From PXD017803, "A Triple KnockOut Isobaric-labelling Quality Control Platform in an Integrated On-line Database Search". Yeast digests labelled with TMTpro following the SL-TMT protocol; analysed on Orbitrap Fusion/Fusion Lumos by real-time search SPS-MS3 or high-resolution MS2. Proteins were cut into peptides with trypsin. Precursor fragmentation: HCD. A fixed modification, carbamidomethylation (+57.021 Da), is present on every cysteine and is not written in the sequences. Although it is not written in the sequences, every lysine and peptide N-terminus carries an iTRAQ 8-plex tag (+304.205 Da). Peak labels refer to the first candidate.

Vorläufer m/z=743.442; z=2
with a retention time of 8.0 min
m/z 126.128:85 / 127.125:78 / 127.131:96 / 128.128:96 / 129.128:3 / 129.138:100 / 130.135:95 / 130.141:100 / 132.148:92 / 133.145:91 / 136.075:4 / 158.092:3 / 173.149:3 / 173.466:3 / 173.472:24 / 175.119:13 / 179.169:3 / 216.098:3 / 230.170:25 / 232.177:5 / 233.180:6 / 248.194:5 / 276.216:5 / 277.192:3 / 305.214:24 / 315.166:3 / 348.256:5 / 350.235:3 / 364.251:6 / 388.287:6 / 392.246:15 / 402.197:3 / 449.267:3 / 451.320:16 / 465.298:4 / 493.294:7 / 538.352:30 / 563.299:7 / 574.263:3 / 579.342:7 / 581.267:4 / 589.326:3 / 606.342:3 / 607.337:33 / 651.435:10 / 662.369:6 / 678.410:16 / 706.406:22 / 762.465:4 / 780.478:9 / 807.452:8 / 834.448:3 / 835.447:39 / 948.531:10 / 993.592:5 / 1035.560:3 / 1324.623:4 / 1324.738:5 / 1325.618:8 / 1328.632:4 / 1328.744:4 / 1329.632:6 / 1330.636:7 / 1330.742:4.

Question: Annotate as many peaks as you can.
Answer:
835.45 b5
607.34 b3
538.35 y2
305.21 intact tag
706.41 b4
678.41 a4
451.32 y1
392.25 b1
651.44 y3
948.53 b6
780.48 y4
807.45 a5
493.29 b2
579.34 a3
364.25 a1
993.59 y6
465.30 a2
762.47 y4-H2O
1035.56 b7
589.33 b3-H2O

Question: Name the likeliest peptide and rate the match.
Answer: STNVEISK
Estimated probability: 99%

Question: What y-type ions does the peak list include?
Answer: y1, y2, y3, y4 and y6.

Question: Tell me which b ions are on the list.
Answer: b1, b2, b3, b4, b5, b6 and b7.